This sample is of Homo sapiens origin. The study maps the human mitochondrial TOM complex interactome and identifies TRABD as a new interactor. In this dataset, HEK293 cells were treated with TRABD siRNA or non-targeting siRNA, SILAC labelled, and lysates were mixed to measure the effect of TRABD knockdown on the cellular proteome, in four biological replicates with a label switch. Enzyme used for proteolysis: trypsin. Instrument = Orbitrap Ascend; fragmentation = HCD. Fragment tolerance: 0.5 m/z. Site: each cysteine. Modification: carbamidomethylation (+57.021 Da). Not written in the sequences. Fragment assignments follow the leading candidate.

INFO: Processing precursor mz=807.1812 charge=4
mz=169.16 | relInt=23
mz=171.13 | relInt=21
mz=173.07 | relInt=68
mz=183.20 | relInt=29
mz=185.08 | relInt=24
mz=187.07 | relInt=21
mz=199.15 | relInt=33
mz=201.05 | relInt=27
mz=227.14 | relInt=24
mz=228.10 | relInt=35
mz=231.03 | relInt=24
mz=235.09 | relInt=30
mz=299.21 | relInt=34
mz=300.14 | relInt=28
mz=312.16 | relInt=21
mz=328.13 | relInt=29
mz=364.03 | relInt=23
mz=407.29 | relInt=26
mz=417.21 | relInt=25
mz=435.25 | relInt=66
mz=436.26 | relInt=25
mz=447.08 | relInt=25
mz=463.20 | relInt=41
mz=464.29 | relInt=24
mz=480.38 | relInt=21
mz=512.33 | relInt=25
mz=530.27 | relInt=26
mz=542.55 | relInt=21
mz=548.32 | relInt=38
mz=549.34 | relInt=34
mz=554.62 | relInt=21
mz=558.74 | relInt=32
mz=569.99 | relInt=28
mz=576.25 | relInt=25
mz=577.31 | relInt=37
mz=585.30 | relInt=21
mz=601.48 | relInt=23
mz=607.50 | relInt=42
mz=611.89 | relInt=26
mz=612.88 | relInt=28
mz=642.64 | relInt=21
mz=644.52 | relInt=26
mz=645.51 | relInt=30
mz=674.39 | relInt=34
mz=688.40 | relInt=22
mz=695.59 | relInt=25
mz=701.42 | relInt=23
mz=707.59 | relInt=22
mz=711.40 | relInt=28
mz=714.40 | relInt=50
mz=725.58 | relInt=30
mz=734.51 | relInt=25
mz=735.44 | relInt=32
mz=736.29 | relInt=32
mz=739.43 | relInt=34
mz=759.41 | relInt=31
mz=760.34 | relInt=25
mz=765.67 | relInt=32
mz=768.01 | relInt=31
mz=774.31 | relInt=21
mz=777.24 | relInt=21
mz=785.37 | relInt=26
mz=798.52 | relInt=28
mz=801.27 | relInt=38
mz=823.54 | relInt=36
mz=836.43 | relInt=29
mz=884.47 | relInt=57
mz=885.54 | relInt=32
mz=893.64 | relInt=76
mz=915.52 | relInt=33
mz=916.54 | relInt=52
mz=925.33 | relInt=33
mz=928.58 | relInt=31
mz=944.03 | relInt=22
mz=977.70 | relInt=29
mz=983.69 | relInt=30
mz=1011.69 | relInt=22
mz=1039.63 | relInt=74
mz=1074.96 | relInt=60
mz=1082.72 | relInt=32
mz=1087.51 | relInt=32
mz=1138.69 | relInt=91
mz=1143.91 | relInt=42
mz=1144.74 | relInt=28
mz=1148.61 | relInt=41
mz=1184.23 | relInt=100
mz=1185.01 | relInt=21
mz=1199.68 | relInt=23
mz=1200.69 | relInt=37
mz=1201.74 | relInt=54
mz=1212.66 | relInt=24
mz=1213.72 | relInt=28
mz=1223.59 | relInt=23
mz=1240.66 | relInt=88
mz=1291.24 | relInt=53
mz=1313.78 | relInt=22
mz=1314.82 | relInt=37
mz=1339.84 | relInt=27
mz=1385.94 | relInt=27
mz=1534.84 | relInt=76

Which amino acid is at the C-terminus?
Residue: arginine (R).

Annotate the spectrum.
y1 +R[+10.0083]: 185.08
y2 +D: 300.14
y3 +K[+8.0142]: 436.26
y4 +L: 549.34
y7 +YSE: 928.58
y9 +PI: 1138.69
y9++: 569.99
y13: 1534.84
y13++: 768.01
y14++ +H: 836.43
y15++ +C: 916.54
y16+++ +V: 644.52
y17++ +F: 1039.63
y18++ +A: 1074.96
y20++ +AF: 1184.23
y21++ +I: 1240.66
y22++ +T: 1291.24
y23++ +P: 1339.84
y23+++: 893.64
b2 +TV: 201.05
b4 +YA: 435.25
b5 +L: 548.32
b6 +P: 645.51
b4-H2O: 417.21
b5-H2O: 530.27
a2: 173.07
a4: 407.29
b11 or y19++: 1148.61

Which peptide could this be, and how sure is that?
{"TVYALPTIAFAFVCHPSVLPIYSELK[+8.0142]DR[+10.0083]": "very strong, 99%"}

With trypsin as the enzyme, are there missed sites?
Zero missed sites.

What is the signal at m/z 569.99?
m/z: 569.99 | Ion: y9++ | Description: the last 9 residues (PIYSELKDR), charge 2+

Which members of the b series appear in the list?
b2, b4, b5 and b6.

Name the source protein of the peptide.
Sodium-coupled neutral amino acid symporter 1 (SLC38A1, Q9H2H9), residues 275 to 302.